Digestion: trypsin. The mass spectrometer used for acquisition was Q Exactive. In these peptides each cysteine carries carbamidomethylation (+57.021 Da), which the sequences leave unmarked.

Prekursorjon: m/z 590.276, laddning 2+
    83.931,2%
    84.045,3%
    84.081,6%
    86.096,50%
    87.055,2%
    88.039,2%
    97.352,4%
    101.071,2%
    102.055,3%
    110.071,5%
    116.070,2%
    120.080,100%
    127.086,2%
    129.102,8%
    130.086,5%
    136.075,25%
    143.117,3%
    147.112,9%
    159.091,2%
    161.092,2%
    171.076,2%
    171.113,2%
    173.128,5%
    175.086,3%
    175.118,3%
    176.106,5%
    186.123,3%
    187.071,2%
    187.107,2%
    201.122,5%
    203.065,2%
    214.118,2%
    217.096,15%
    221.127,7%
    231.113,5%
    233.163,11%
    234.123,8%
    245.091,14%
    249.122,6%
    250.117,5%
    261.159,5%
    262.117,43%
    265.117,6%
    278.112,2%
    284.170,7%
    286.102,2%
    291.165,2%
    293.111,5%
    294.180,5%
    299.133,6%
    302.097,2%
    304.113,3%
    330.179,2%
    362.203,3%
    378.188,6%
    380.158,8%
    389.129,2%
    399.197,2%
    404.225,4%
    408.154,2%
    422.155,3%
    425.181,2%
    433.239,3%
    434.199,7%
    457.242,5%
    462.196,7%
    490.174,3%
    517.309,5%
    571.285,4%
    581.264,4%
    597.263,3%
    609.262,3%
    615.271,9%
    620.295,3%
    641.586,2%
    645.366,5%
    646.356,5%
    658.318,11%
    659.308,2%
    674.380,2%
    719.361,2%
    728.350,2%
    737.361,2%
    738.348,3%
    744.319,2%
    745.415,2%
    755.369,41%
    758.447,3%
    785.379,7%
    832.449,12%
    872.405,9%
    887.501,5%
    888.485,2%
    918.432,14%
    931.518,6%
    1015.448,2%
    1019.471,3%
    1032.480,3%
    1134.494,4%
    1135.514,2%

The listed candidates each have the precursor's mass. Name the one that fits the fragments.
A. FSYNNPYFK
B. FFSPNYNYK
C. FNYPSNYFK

C
The counts of b and y ions that match are 4 for A, 2 for B and 12 for C.

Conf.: 99%
Marked peaks: {"y1+ +K": 147.11, "y2+ +F": 294.18, "y3+ +Y": 457.24, "y4+ +N": 571.29, "y5+ +S": 658.32, "y6+ +P": 755.37, "y6++": 378.19, "y7+ +Y": 918.43, "y8+ +N": 1032.48, "b2+ +FN": 262.12, "b3+ +Y": 425.18, "b5+ +PS": 609.26, "y1-H2O+": 129.10, "y1-NH3+": 130.09, "y6-H2O+": 737.36, "y6-NH3+": 738.35, "b2-NH3+": 245.09, "b3-NH3+": 408.15, "a2+": 234.12, "precursor-H2O++": 581.26, "internal NY-CO": 250.12, "internal NY": 278.11, "internal PSN": 299.13, "internal NYPS": 462.20, "imm K-NH3": 84.08, "imm N": 87.06, "imm F": 120.08, "imm Y": 136.08}